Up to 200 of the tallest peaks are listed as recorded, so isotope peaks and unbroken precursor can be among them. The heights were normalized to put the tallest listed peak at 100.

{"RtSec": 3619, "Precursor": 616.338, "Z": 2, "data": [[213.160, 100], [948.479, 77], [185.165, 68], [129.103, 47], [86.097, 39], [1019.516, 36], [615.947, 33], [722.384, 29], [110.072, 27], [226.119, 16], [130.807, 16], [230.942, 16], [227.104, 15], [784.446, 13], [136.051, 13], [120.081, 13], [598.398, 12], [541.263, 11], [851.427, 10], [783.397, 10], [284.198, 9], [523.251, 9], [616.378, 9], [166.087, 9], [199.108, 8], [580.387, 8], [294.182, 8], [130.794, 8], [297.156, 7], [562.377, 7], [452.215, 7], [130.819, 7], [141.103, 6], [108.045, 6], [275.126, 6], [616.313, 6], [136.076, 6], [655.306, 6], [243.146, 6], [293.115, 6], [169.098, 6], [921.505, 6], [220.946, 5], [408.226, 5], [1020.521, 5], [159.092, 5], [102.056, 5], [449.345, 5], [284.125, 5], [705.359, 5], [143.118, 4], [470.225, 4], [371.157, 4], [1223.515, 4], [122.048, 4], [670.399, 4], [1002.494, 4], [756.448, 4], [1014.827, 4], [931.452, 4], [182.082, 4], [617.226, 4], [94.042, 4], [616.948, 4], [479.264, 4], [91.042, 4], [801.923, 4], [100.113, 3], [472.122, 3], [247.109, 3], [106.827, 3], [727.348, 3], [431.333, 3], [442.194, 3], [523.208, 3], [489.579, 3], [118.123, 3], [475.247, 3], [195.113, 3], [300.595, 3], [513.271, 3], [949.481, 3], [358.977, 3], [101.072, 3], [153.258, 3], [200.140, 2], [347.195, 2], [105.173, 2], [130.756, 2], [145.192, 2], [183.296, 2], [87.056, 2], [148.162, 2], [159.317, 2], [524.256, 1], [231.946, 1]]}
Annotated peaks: 86.097 -> Imm-L/I; 87.056 -> Imm-N; 102.056 -> Imm-E; 120.081 -> Imm-F; 141.103 -> int(AP-CO); 166.087 -> y1; 169.098 -> int(AP); 185.165 -> a2; 199.108 -> int(PE-CO); 213.160 -> b2; 227.104 -> int(PE); 243.146 -> int(NK); 284.125 -> int(PEG); 284.198 -> b3; 294.182 -> y2; 371.157 -> int(PEGS); 408.226 -> y3; 470.225 -> int(PEGSV); 479.264 -> y4; 541.263 -> int(PEGSVA); 705.359 -> y7-NH3; 722.384 -> y7; 851.427 -> y8; 931.452 -> y9-NH3; 948.479 -> y9; 949.481 -> y9 13C; 1002.494 -> y10-NH3; 1019.516 -> y10; 1020.521 -> y10 13C
Call: VLAPEGSVANKF
Probability: 0.99
Modified residues: none
Formula: C56H90N14O17
Calculated monoisotopic mass: 1230.6608 Da
Explained intensity: 53%
Measured neutral mass: 1230.661 Da

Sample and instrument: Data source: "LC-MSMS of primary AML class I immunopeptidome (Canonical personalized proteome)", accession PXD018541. Biological source: Homo sapiens. Conditions of this sample: material: leukemic blasts; clinical group: acute myeloid leukemia; extract: MHC class I peptides. Protease treatment was omitted before the peptides were measured. For these measurements the instrument was Q Exactive HF.